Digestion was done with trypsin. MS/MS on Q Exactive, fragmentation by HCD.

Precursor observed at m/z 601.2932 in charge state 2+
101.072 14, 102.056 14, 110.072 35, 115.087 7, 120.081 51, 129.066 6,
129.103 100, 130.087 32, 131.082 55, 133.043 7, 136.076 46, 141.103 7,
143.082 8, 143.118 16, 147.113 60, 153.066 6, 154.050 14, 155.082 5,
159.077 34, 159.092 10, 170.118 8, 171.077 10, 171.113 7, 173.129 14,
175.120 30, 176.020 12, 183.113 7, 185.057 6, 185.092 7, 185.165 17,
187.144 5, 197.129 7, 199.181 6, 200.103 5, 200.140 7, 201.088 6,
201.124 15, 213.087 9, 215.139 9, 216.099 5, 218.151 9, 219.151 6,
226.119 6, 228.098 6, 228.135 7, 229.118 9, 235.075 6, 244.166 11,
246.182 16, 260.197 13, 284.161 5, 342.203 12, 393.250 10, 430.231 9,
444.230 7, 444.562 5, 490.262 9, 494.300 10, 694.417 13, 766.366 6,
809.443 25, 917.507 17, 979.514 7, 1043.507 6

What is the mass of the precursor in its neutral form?
1200.572 Da, the result of (m/z minus 1.00728) times 2.

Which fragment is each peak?
120.081: imm(F), 129.103: y1-H2O, 130.087: y1-NH3, 131.082: a2, 147.113: y1, 159.077: b2, 228.098: b3-H2O, 246.182: y2, 393.250: y3, 494.300: y4, 694.417: y6, 809.443: y7, 979.514: y9-CH4SO, 1043.507: y9

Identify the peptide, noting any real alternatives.
- SASM[+15.9949]DSLTFVK, secure

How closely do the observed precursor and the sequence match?
Using the theoretical m/z of 601.2921, one obtains an error of +1.8 ppm.

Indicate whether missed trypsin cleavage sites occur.
The peptide contains none.